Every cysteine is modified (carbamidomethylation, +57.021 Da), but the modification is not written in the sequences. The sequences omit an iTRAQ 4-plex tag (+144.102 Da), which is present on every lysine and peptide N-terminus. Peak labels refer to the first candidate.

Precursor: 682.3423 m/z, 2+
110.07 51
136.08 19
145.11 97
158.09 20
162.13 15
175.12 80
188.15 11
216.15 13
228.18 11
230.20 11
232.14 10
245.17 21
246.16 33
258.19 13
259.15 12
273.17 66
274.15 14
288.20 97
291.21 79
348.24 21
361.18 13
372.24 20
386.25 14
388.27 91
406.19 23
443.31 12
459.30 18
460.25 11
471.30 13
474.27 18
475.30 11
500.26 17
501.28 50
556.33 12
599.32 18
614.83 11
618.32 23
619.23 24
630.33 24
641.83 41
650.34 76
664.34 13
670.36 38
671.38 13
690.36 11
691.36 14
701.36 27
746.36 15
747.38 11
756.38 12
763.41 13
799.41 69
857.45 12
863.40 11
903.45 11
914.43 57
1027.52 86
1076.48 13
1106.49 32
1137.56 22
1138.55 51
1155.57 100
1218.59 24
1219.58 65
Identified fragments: 175.12 [y1], 246.16 [y2], 863.40 [y8], 273.17 [b1], 386.25 [b2], 501.28 [b3], 630.33 [b4], 701.36 [b5], 857.45 [b7], 158.09 [y1-NH3], 500.26 [y5-CH4SO], 599.32 [y6-CH4SO], 670.36 [y7-CH4SO], 799.41 [y8-CH4SO], 914.43 [y9-CH4SO], 1027.52 [y10-CH4SO], 245.17 [a1], 650.34 [parent-CH4SO^2], 145.11 [whole tag]
Proposed peptide: QLDEAVGNM(ox)AR [near certain, 99%]
Modified residues: oxidation on M9
Formula: C52[13C]3H94N17[15N]O20S
Cleavages seen: 8 of 10
Precursor neutral mass: 1362.670 Da
Residues the ladder does not order: V6-G7, N8-M9

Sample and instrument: The sample is from Mus musculus. Recorded for this sample: material: sperm; itraq mix: Cmtm4 knockout and wild type. Protease: trypsin. Analysis was carried out on Q Exactive.